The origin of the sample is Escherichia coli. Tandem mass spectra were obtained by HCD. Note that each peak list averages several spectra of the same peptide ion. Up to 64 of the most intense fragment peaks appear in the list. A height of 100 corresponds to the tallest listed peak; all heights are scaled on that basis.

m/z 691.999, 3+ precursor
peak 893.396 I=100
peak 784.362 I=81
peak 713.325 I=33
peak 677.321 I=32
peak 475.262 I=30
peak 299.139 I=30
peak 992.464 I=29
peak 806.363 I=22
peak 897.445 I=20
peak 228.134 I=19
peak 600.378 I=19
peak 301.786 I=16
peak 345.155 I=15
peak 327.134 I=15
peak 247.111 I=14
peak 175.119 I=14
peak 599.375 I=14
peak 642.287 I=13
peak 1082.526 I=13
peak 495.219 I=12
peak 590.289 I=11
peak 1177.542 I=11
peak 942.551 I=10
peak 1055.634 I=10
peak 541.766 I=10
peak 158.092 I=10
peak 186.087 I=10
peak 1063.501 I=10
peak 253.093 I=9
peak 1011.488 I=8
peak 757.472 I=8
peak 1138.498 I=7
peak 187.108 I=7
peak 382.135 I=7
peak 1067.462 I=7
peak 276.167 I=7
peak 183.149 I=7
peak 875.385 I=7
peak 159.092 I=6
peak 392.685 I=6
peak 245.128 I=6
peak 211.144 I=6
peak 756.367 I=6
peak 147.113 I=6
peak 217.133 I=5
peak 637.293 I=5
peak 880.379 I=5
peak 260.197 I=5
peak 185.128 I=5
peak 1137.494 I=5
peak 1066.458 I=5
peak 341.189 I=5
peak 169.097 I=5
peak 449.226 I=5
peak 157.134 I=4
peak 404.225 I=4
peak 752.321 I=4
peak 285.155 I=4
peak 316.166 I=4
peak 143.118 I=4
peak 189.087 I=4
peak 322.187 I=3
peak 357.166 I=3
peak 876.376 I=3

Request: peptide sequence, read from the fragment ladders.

The precursor sits at m/z 691.999 with charge 3+, so the neutral mass is 2072.975 Da.

From a start of water plus a proton (19.018), the y ions read from the C-terminal end:
y1 175.119: +156.101 = R
y2 276.167: +101.048 = T
y3 404.225: +128.058 = Q
y4 475.262: +71.037 = A
y5 590.289: +115.027 = D
y6 677.321: +87.032 = S
y7 806.363: +129.042 = E
y8 893.396: +87.033 = S
y9 992.464: +99.068 = V
y10 1063.501: +71.037 = A
y11 1177.542: +114.041 = N
Remaining mass between the last y ion and MH+: 896.44 = a gap that this step does not resolve

b ions: N-terminus first, starting mass one proton (1.007):
b2 253.093: +252.086 = possibly D + H
b3 382.135: +129.042 = E
b4 495.219: +113.084 = L/I
b5 642.287: +147.068 = F
b6 713.325: +71.038 = A
b7 784.362: +71.037 = A
b8 897.445: +113.083 = L/I
b9 1011.488: +114.043 = N
b10 1082.526: +71.038 = A

Combined: [252.086 Da]ELFAALNAVSESDAQTR. These steps give only the mass of each gap. Leu and Ile weigh the same, so both are written L.

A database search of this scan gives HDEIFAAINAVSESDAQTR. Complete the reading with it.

252.086 = HD (calculated 252.086)
Its calculated mass is 2072.976 Da, and the precursor gives 2072.975.

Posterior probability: 99%
Peak identities: 893.396 y8+, 784.362 b7+, 713.325 b6+, 677.321 y6+, 475.262 y4+, 992.464 y9+, 806.363 y7+, 897.445 b8+, 228.134 internal IN, 175.119 y1+, 642.287 b5+, 1082.526 b10+, 495.219 b4+, 590.289 y5+, 1177.542 y11+, 541.766 b10++, 158.092 y1-NH3+, 186.087 internal NA, 1063.501 y10+, 253.093 b2+, 1011.488 b9+, 187.108 internal VS, 382.135 b3+, 276.167 y2+, 875.385 y8-H2O+, 392.685 b7++, 756.367 a7+, 185.128 internal AI, 169.097 internal VS-H2O, 449.226 b8++, 157.134 internal AI-CO, 404.225 y3+, 285.155 internal NAV, 357.166 b6++, 876.376 y8-NH3+